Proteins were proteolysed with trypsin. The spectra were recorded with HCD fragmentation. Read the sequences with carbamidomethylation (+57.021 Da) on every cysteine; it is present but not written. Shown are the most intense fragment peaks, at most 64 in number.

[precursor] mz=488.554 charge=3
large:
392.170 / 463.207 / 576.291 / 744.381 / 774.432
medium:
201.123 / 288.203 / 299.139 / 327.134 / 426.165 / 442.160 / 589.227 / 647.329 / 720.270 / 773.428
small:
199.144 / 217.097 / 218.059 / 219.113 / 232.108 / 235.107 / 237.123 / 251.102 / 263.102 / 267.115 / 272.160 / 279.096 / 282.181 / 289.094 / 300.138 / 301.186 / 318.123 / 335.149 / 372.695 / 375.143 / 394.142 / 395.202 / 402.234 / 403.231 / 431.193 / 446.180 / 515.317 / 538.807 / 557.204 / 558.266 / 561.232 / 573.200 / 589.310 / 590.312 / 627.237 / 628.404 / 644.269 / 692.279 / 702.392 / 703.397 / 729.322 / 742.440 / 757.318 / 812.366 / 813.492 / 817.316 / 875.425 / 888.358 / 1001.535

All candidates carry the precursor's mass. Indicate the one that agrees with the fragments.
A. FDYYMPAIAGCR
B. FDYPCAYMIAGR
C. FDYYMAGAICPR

FDYYMPAIAGCR, listed as A.

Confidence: 99%
Peak labels: 335.149 (y2+), 392.170 (y3+), 463.207 (y4+), 232.108 (y4++), 576.291 (y5+), 647.329 (y6+), 744.381 (y7+), 372.695 (y7++), 875.425 (y8+), 263.102 (b2+), 426.165 (b3+), 589.227 (b4+), 720.270 (b5+), 817.316 (b6+), 888.358 (b7+), 318.123 (y2-NH3+), 375.143 (y3-NH3+), 446.180 (y4-NH3+), 235.107 (a2+), 561.232 (a4+), 692.279 (a5+), 218.059 (internal GC), 251.102 (internal DY-CO), 279.096 (internal DY), 282.181 (internal PAI), 289.094 (internal AGC), 299.139 (internal YY-CO), 300.138 (internal MPA), 327.134 (internal YY), 442.160 (internal DYY), 573.200 (internal DYYM)